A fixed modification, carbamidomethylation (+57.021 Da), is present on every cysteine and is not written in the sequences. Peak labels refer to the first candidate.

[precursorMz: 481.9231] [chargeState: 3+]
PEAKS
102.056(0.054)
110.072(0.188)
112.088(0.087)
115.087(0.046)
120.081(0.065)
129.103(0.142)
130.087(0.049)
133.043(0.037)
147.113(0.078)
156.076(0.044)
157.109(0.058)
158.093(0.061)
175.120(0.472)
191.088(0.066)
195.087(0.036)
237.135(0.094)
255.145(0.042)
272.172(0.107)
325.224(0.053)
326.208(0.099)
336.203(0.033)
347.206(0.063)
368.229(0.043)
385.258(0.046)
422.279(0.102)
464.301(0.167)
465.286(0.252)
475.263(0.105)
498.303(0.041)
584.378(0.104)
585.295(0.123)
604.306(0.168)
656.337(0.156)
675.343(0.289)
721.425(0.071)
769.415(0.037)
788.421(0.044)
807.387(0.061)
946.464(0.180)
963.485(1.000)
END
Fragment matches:
m/z 175.120: y1
m/z 347.206: y3
m/z 475.263: y4
m/z 604.306: y5
m/z 675.343: y6
m/z 788.421: y7
m/z 585.295: b5
m/z 656.337: b6
m/z 769.415: b7
m/z 157.109: y1-H2O
m/z 158.093: y1-NH3
m/z 102.056: imm. E
m/z 112.088: imm. R-NH3
Sequence: KQAQEAIAEQATR (firm, 99%)
Modifications: none
Elemental formula: C59H102N20O22
Precursor mass error: -0.2 ppm
Explained intensity: 35%
Cleavages seen: 7 of 12
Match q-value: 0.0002
Order not shown by the fragments: K1-E5, A11-T12

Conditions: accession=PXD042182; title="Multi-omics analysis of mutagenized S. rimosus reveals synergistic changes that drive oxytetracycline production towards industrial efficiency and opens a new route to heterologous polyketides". Sample species: Streptomyces rimosus subsp. rimosus. Recorded for this sample: material: cells. Digestion protease: trypsin. Instrument | Q Exactive HF. Charge deconvolution was applied to those fragments whose charge was readable.